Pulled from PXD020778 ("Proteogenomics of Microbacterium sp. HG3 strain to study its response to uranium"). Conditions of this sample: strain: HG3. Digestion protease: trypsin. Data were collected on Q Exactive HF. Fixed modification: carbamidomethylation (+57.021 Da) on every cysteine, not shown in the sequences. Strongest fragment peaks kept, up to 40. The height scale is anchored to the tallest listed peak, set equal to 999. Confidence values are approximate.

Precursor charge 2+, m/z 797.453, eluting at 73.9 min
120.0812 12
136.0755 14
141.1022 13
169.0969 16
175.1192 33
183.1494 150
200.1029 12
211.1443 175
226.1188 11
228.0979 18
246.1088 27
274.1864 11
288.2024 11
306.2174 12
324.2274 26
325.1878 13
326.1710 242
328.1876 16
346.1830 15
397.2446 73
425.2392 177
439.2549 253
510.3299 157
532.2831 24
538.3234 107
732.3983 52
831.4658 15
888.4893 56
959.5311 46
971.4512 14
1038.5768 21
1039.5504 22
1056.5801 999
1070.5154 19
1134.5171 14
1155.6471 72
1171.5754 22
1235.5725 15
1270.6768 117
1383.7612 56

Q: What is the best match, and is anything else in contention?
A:
- LPIDVPAGVTVSVNGR (prob. 99%)

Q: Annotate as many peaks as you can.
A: y1 175.1192; y3 346.1830; y5 532.2831; y7 732.3983; y8 831.4658; y9 888.4893; y10 959.5311; y11 1056.5801; y12 1155.6471; y13 1270.6768; y14 1383.7612; b2 211.1443; b3 324.2274; b4 439.2549; b5 538.3234; y11-18 1038.5768; y11-17 1039.5504; b3-18 306.2174; a2 183.1494; a5 510.3299; internal PA-28 141.1022; internal PA 169.0969; internal PAG 226.1188; internal VPAG 325.1878; internal PID 326.1710; internal IDV 328.1876; internal PIDV 425.2392

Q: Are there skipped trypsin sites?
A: There are none.

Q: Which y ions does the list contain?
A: y1, y3, y5, y7, y8, y9, y10, y11, y12, y13 and y14.

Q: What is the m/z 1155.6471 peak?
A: That peak, m/z 1155.6471, is y12: the last 12 residues (VPAGVTVSVNGR), charge 1+.

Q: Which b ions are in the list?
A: b2, b3, b4 and b5.